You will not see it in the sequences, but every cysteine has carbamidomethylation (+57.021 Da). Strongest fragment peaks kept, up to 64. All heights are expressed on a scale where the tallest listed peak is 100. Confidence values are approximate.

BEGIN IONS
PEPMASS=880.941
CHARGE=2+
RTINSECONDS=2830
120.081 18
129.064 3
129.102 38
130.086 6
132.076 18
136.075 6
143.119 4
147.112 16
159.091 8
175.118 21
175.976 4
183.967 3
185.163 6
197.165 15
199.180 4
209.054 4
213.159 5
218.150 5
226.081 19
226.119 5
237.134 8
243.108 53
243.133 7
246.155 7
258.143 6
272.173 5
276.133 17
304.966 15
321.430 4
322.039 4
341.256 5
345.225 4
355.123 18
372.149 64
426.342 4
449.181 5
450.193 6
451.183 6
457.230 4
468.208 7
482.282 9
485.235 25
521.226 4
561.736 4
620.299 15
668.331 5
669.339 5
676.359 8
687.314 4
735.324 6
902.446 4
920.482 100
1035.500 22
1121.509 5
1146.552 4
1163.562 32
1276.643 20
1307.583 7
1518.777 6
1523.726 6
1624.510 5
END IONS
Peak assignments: {"175.118": "y1", "246.155": "y2", "345.225": "y3", "482.282": "y4", "676.359": "y6", "920.482": "y8", "1035.500": "y9", "1163.562": "y10", "1276.643": "y11", "1518.777": "y13", "243.108": "b2", "372.149": "b3", "485.235": "b4", "1146.552": "y10-17", "226.081": "b2-17", "355.123": "b3-17", "468.208": "b4-17", "237.134": "internal HV", "243.133": "internal EL", "120.081": "imm(F)"}
Match: NQELIQDPFGHHVAR [99%]
Calculated mass: 1759.8754 Da
Matched intensity: 60%
Bond coverage: 11 of 14
Neutral mass: 1759.867 Da
Residues the ladder does not order: N1-Q2, P8-F9, G10-H11

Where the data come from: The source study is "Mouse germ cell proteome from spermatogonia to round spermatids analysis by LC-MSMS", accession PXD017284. The sample was taken from Mus musculus. Experimental condition: material: male germ cells; fraction: fraction 2. The digesting enzyme was trypsin. Setup: Q Exactive HF, HCD.